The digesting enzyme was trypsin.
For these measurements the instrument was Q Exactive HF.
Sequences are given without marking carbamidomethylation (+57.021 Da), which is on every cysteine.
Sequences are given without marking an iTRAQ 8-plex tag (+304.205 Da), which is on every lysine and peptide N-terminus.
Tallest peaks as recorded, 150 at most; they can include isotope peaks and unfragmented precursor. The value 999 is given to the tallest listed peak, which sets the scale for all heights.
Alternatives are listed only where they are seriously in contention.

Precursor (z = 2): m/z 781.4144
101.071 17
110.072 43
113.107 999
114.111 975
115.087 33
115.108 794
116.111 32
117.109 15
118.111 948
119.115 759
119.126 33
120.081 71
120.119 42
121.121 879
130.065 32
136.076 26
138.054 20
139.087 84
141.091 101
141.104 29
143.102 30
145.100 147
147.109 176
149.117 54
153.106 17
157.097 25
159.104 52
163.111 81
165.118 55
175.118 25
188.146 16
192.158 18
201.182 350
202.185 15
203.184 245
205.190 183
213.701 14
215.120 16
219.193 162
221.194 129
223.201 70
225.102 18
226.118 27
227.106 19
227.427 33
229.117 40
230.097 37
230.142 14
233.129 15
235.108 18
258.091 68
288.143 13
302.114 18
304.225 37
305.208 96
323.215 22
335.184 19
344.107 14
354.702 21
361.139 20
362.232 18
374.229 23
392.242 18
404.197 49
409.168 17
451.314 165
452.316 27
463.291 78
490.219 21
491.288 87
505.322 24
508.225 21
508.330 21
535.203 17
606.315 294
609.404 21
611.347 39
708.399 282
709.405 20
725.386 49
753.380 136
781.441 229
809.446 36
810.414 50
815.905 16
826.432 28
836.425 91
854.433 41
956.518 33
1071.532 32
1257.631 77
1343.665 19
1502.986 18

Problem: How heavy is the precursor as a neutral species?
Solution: Take the m/z, subtract 1.00728, multiply what remains by 2, and you get 1560.814 Da.

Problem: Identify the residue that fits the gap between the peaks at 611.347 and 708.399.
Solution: gap=97.052; residue=proline (P); residue mass=97.053

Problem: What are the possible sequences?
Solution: WDFTPCK, 99%

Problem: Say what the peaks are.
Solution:
113.107,reporter
114.111,reporter
118.111,reporter
121.121,reporter
115.108,reporter
119.115,reporter
606.315,b2
708.399,y3
451.314,y1
753.380,b3
305.208,intact tag
836.425,b4-H2O
491.288,b1
463.291,a1
725.386,a3
120.119,reporter
854.433,b4
611.347,y2
809.446,y4
956.518,y5
116.111,reporter
1071.532,y6
826.432,a4
452.316,y1 isotope
709.405,y3 isotope
117.109,reporter

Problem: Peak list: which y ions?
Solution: y1, y2, y3, y4, y5 and y6.

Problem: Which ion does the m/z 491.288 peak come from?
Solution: m/z 491.288 is labelled b1, which refers to the first residue (W), charge 1+.